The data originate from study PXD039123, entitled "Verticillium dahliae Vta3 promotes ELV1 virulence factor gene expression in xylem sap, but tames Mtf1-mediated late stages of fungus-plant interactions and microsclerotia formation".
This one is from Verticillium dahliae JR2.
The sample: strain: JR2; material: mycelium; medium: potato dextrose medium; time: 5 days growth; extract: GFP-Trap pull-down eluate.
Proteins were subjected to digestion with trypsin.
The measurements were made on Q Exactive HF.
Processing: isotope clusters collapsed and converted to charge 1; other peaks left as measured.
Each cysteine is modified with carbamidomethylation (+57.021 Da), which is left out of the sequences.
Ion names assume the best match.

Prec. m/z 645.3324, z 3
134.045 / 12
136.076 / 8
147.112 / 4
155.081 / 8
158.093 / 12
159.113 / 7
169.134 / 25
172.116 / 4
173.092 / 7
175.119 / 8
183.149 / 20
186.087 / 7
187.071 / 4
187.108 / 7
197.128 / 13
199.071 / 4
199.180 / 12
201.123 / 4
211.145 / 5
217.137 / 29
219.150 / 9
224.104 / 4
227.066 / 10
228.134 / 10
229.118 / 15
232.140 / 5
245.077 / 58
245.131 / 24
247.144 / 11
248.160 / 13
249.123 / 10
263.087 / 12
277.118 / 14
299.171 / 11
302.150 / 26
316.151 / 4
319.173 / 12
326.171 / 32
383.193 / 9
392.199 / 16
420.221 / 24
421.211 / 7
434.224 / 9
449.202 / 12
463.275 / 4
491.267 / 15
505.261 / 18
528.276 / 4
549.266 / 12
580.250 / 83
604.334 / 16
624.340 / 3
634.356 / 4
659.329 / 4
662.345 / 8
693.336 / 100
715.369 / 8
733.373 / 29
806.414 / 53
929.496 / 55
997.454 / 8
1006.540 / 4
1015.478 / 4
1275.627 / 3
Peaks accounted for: y1+ at 175.119, y2+ at 232.140, y3+ at 319.173, y4+ at 420.221, y5+ at 580.250, y6+ at 693.336, y7+ at 806.414, y9+ at 1006.540, y12+ at 1275.627, b2+ at 173.092, b4+ at 449.202, b10+ at 1015.478, y1-NH3+ at 158.093, b2-H2O+ at 155.081, b3-H2O+ at 302.150, b10-H2O+ at 997.454, a4+ at 421.211, int(PLD) at 326.171, int(PLDG) at 383.193
Possible peptides:
- ATFEPLDGPSIIICTSGR (confidence 0.90)
Precursor error: +7.2 ppm
Cleavages seen: 12 of 17
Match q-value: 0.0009
Residues the ladder does not order: A1-T2, F3-E4, P5-L6, D7-P9